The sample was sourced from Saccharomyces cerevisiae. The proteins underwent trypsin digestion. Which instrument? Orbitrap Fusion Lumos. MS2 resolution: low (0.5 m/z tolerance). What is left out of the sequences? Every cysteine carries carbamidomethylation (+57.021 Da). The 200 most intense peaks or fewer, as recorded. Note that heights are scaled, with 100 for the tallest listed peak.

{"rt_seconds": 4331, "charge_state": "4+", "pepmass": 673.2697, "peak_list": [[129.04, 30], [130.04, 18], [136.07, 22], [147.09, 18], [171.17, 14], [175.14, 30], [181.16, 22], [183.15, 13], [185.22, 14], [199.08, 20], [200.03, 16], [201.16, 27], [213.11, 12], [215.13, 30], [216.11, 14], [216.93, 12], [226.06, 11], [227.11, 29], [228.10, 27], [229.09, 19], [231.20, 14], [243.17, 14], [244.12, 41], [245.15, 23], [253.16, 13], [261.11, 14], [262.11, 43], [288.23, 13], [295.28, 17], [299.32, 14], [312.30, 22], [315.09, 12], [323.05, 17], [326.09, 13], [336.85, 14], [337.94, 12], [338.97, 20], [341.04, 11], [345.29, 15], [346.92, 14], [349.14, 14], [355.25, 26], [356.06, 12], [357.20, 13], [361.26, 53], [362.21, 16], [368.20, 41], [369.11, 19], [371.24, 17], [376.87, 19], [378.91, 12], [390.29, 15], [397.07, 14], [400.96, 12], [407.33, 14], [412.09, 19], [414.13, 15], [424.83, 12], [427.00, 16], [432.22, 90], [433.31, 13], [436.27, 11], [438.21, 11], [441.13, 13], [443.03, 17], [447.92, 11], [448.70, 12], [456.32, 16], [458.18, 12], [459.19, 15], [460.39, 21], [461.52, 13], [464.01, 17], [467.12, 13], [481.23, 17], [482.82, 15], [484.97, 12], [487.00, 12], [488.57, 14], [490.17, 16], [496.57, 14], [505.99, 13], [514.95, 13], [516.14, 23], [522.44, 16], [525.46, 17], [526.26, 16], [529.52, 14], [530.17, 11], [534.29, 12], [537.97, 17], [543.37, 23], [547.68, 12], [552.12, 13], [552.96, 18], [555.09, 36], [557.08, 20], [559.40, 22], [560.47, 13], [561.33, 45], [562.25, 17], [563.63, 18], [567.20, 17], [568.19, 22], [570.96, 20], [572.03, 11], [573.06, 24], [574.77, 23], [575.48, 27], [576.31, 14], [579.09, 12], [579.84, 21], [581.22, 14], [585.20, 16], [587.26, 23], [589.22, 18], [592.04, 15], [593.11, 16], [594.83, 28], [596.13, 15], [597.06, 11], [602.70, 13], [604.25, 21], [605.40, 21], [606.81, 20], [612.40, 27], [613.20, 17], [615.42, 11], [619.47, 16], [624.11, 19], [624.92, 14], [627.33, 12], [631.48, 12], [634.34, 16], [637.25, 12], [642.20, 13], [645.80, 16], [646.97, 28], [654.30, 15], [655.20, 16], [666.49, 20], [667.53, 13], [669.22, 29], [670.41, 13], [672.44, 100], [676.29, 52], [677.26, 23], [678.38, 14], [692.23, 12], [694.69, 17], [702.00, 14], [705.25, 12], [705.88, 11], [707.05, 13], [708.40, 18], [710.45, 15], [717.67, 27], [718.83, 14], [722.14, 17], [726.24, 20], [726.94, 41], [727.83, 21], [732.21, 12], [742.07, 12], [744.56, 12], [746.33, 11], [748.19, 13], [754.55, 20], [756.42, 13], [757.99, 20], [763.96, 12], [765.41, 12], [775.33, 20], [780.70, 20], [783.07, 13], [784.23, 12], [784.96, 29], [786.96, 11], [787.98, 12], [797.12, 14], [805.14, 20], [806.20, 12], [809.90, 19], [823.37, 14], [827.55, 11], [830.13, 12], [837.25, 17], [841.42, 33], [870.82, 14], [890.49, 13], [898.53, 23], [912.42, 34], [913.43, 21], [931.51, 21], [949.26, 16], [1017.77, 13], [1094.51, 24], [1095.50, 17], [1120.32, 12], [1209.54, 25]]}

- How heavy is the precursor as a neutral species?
  Subtract 1.00728 from the m/z and multiply the result by 4: 2689.050 Da.

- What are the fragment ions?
  y1 175.14
y2 262.11
y3 361.26
y4 432.22
y5 561.33
y6 676.29
b3 326.09
b4 441.13
b5 555.09
b6 669.22
b7 726.24
b9 912.42
b13^2+ 692.23
y13-H3PO4^2+ 726.94
Imm-Y 136.07
y3 M+1 362.21
y4 M+1 433.31
y5 M+1 562.25
b6 M+1 670.41
y6 M+1 677.26
b9 M+1 913.43

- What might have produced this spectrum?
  {"GMHDNNGADLDDKDYGS(+79.97)EDEAVSR": 0.98}

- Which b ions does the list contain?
  b3, b4, b5, b6, b7, b9 and b13.

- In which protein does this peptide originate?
  Something about silencing protein 10 (SAS10, Q12136), residues 461 to 484.

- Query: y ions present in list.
  y1, y2, y3, y4, y5 and y6.